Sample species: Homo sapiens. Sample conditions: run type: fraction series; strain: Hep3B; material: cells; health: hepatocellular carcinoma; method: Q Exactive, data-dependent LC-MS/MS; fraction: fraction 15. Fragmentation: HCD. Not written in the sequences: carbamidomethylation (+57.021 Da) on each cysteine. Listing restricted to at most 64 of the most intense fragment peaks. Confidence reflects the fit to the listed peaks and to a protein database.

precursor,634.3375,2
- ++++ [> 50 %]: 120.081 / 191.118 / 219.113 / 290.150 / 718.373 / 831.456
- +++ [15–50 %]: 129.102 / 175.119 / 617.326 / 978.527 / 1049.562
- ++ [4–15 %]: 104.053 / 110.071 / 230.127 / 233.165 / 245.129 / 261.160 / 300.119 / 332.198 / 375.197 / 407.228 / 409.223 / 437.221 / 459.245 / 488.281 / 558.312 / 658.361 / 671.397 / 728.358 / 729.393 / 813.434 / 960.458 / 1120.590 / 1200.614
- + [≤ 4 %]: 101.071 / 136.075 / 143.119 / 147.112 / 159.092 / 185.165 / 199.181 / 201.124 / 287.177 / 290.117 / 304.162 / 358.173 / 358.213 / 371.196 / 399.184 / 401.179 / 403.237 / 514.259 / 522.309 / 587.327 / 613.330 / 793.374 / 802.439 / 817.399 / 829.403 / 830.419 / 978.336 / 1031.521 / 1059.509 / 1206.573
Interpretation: FAAFLTELAER
ID confidence: 99%
Close rivals: nothing close
Molecular formula: C59H90N14O17; Theoretical neutral mass: 1266.6608 Da; Organism: Homo sapiens; Measured neutral mass: 1266.660 Da; Residues whose order the peaks leave open: none
Fragment assignments: 175.119 [y1] | 304.162 [y2] | 375.197 [y3] | 488.281 [y4] | 617.326 [y5] | 718.373 [y6] | 831.456 [y7] | 978.527 [y8] | 1049.562 [y9] | 1120.590 [y10] | 219.113 [b2] | 290.150 [b3] | 437.221 [b4] | 358.173 [y3-NH3] | 407.228 [y7-H2O^2+] | 191.118 [a2] | 409.223 [a4] | 233.165 [internal-FL-CO] | 261.160 [internal-FL] | 332.198 [internal-AFL] | 403.237 [internal-AAFL] | 120.081 [imm(F)]